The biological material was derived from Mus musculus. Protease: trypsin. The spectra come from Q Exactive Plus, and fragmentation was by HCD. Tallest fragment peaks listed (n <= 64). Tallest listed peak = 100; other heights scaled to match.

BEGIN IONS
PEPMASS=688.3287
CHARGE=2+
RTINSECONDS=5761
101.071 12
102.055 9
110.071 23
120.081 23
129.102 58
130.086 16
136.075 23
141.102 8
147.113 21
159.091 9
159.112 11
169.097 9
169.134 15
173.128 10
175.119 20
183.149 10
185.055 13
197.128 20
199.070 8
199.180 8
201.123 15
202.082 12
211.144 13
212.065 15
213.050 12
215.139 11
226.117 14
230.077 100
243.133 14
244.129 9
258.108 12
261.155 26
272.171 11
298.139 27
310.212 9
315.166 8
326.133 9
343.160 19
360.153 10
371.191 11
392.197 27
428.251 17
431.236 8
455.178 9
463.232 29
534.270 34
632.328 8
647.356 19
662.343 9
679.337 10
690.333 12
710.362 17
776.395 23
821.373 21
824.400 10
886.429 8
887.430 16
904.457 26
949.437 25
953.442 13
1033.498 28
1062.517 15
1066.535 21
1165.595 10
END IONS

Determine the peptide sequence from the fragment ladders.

The neutral mass of the precursor (m/z 688.3287, 2+) is 1374.643 Da.

Here is the y series, read from the C-terminus and starting from water plus a proton (19.018):
y1 147.113: +128.095 = K
y2 261.155: +114.042 = N
y3 392.197: +131.042 = M
y4 463.232: +71.035 = A
y5 534.270: +71.038 = A
y6 647.356: +113.086 = L/I
y7 776.395: +129.039 = E
y8 904.457: +128.062 = Q
y9 1033.498: +129.041 = E
Final y -> MH+: 342.15 = residues left unassigned

b ions read from the N-terminal end; the starting point is a proton (1.007):
b2 230.077: +229.070 = a gap, perhaps D + N
b3 343.160: +113.083 = L/I

Putting the steps together: <gap 229.070>LEQELAAMNK. This is not a full sequence. I and L are not distinguished.

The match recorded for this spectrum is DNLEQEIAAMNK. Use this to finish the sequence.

DN weighs 229.070, for the gap of 229.070.
Calculated mass 1374.645 Da; observed 1374.643 Da.

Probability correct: 99%
Assignments: 147.113 y1 | 261.155 y2 | 392.197 y3 | 463.232 y4 | 534.270 y5 | 647.356 y6 | 776.395 y7 | 904.457 y8 | 1033.498 y9 | 230.077 b2 | 343.160 b3 | 129.102 y1-H2O | 130.086 y1-NH3 | 244.129 y2-NH3 | 887.430 y8-NH3 | 212.065 b2-H2O | 213.050 b2-NH3 | 326.133 b3-NH3 | 455.178 b4-NH3 | 202.082 a2 | 315.166 a3 | 215.139 internal LE-CO | 243.133 internal LE | 258.108 internal EQ | 371.191 internal LEQ | 101.071 Q immonium | 102.055 E immonium
Probable co-eluting peptide: IPVIENPQYFR/2 at m/z 688.37, with 175.119 y1 | 211.144 b2 | 310.212 b3 | 710.362 y5 | 824.400 y6 | 953.442 y7 | 1066.535 y8 | 1165.595 y9